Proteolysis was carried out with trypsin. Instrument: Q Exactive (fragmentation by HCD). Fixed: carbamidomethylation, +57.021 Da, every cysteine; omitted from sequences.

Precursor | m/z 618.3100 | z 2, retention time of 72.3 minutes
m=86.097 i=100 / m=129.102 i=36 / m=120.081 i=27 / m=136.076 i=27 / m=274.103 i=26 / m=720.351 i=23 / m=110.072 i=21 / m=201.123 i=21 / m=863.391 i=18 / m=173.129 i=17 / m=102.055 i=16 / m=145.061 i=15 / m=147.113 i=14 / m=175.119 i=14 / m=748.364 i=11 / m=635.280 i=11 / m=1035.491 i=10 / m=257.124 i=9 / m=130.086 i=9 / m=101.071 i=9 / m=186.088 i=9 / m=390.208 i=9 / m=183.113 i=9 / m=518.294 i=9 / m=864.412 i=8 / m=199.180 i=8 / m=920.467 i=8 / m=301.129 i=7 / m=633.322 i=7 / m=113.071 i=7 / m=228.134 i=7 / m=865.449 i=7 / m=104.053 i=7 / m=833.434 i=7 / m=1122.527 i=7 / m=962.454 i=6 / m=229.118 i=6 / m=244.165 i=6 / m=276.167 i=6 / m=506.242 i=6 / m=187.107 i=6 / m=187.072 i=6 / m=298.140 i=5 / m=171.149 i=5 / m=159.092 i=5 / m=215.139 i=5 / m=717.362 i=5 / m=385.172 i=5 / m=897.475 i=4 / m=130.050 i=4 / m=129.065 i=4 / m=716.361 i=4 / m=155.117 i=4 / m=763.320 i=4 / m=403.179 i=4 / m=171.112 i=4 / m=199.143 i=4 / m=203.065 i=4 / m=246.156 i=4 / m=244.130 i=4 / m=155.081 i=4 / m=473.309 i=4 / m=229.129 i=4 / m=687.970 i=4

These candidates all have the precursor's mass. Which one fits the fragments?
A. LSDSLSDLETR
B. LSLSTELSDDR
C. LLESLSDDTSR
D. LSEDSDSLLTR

A
For the b and y ions, the match counts are 11 for A, 4 for B, 2 for C and 5 for D.

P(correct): 0.99
Matched peaks: 86.097 [immonium L/I], 102.055 [immonium E], 173.129 [a2], 175.119 [y1], 183.113 [b2-H2O], 201.123 [b2], 276.167 [y2], 298.140 [b3-H2O], 385.172 [b4-H2O], 403.179 [b4], 518.294 [y4], 633.322 [y5], 720.351 [y6], 833.434 [y7], 920.467 [y8], 1035.491 [y9], 1122.527 [y10]
Apparently also in the isolation window: SGEVDLEEMAR [z=2] - 145.061 [b2], 246.156 [y2], 274.103 [b3], 506.242 [y4], 635.280 [y5], 748.364 [y6], 863.391 [y7], 962.454 [y8]